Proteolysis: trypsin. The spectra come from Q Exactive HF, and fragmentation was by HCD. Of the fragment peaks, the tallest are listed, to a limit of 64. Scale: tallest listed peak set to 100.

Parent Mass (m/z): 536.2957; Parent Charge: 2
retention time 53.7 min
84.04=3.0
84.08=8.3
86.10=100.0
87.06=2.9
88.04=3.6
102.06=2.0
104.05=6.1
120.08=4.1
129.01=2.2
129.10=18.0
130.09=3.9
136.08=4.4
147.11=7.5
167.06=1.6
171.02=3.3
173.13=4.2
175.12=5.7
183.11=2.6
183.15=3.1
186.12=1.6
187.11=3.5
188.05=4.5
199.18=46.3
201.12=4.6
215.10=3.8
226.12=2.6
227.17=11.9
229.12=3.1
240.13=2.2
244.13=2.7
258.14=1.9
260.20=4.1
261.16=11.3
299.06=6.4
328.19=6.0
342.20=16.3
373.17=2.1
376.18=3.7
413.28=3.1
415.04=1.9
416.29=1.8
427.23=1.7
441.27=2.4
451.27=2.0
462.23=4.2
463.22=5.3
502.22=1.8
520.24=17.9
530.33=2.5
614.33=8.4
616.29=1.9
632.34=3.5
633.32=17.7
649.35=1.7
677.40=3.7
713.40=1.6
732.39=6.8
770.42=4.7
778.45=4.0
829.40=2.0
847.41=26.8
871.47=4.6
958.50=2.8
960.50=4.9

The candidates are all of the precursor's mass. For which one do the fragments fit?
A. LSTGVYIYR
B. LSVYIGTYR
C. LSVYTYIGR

A, which is LSTGVYIYR.

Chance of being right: 0.99
Peak annotations: {"86.10": "imm(L/I)", "136.08": "imm(Y)", "173.13": "a2", "175.12": "y1", "183.11": "b2-H2O", "201.12": "b2", "240.13": "internal-TGV-H2O", "258.14": "internal-TGV", "427.23": "y7-H2O++", "451.27": "y3", "614.33": "y4", "713.40": "y5", "770.42": "y6", "871.47": "y7", "958.50": "y8"}
Apparently also in the isolation window: IIDVLGSDNK (2+), giving y1 147.11, b2 227.17, y2 261.16, b3 342.20, y3 376.18, b4 441.27, y5 520.24, y6 633.32, y7 732.39, y8 847.41, y9 960.50